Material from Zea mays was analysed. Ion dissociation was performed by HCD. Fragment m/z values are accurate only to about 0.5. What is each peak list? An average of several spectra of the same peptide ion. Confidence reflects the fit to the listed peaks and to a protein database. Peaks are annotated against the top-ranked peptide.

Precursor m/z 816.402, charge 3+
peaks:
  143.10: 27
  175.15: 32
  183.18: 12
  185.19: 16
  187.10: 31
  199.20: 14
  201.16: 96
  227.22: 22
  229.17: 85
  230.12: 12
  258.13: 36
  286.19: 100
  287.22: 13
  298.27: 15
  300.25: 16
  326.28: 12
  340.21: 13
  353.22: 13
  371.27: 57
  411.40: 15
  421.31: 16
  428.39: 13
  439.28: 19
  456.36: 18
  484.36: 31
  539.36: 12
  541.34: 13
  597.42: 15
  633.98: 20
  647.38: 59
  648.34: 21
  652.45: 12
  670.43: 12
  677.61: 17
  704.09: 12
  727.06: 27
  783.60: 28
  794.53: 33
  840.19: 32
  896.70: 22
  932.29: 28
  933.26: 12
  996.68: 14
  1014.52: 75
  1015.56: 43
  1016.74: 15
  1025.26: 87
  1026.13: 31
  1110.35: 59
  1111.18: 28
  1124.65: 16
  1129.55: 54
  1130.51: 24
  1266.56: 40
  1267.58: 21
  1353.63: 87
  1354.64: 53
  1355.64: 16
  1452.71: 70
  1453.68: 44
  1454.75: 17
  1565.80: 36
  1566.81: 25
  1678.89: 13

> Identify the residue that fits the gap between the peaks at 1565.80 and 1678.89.
For a gap of 113.09, the match is leucine or isoleucine (L/I), with residue mass 113.08.

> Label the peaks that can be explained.
175.15 (y1); 421.31 (y3); 647.38 (y5); 794.53 (y6); 1014.52 (y8); 1129.55 (y9); 1266.56 (y10); 633.98 (y10++); 1353.63 (y11); 677.61 (y11++); 1452.71 (y12); 727.06 (y12++); 1565.80 (y13); 783.60 (y13++); 1678.89 (y14); 840.19 (y14++); 896.70 (y15++); 932.29 (y16++); 996.68 (y17++); 1025.26 (y18++); 1110.35 (y20++); 229.17 (b2); 286.19 (b3); 456.36 (b5); 201.16 (a2); 258.13 (a3); 648.34 (y5 isotope); 1015.56 (y8 isotope); 1130.51 (y9 isotope); 1267.58 (y10 isotope); 1354.64 (y11 isotope); 1453.68 (y12 isotope); 1566.81 (y13 isotope)

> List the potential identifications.
1) VEGIGEALLIVSHDGYFPEMDR (99%)

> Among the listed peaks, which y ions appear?
y1, y3, y5, y6, y8, y9, y10, y11, y12, y13, y14, y15, y16, y17, y18 and y20.